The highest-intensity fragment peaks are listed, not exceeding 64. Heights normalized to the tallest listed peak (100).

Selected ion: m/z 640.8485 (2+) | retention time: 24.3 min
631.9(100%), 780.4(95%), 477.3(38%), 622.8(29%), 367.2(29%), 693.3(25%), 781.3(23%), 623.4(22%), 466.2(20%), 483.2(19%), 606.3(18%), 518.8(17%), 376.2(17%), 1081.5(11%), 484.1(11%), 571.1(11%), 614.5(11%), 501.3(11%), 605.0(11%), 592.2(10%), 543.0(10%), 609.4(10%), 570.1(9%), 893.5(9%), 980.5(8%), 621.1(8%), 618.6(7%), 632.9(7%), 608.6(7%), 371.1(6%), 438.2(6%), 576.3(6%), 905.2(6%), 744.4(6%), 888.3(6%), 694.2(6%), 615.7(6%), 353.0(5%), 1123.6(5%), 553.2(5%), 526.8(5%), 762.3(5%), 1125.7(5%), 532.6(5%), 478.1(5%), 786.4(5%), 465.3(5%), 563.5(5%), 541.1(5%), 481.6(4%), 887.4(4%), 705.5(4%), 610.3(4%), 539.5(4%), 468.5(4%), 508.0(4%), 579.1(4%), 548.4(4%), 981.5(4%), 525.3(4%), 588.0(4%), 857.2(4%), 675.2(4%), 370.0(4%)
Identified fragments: b4-NH3 371.1; y1 376.2; y2 477.3; y2 isotope 478.1; b5-H2O 483.2; b5 501.3; y3 606.3; parent-H2O++ 631.9; b7 675.2; y4 693.3; y4 isotope 694.2; y5 780.4; y5 isotope 781.3; b8-H2O 786.4; b9-H2O 887.4; b9-NH3 888.3; y6 893.5; y7 980.5; y7 isotope 981.5; y8 1081.5
Top candidate: QATSISSETK[TMT6plex]
Probability: 99%
Close rivals: n/a
Chemical formula: C50[13C]4H94N13[15N]O21 | Monoisotopic mass: 1279.6823 Da | Error: +0.2 ppm | Explained intensity: 54% | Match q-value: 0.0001 | Source protein: DNA mismatch repair protein Msh6 (MSH6, P52701) | Organism: Homo sapiens | Observed mass: 1279.682 Da

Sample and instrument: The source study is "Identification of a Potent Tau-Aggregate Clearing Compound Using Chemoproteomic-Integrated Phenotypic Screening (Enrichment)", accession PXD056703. Sample source (organism): Homo sapiens. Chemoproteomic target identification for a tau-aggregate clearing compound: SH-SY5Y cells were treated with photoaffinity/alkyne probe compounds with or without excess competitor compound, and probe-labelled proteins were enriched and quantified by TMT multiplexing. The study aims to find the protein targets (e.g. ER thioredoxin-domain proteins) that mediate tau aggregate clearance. Experimental condition: strain: SH-SY5Y; material: cell lysate; extract: streptavidin enrichment of probe-labelled proteins. The digest was prepared with trypsin. For these measurements the instrument was Orbitrap Fusion Lumos and fragmentation was done by CID. Fragment m/z values are accurate only to about 0.5.